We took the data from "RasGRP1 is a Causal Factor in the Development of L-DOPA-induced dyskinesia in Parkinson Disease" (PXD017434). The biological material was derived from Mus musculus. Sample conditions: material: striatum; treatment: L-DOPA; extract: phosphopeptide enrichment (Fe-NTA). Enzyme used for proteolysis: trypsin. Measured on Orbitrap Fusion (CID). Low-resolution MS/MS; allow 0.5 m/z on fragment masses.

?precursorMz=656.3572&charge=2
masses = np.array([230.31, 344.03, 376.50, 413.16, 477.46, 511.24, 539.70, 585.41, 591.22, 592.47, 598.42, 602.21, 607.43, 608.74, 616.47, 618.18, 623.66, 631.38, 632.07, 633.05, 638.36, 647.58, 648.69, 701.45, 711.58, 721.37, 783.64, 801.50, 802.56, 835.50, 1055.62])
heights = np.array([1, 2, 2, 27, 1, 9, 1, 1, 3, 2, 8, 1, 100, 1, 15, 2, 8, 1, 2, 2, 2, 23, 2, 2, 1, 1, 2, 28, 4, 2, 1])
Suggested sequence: (tmt)-NS(ph)PINTK(tmt), 99%
Theoretical neutral mass: 1310.7001 Da
Bond coverage: 2 of 6
Source protein: Actin-related protein 2/3 complex subunit 5-like protein (Arpc5l, Q9D898)
Residues: 63-69
Taxon: Mus musculus
Order not shown by the fragments: N1-S2, P3-N5, T6-K7
Peak annotations: 413.16 (b2-H3PO4); 511.24 (b2); 591.22 (b3-NH3); 607.43 (prec-H3PO4++); 623.66 (b4-H3PO4); 647.58 (prec-H2O++); 801.50 (y5); 802.56 (y5 13C); 835.50 (b5)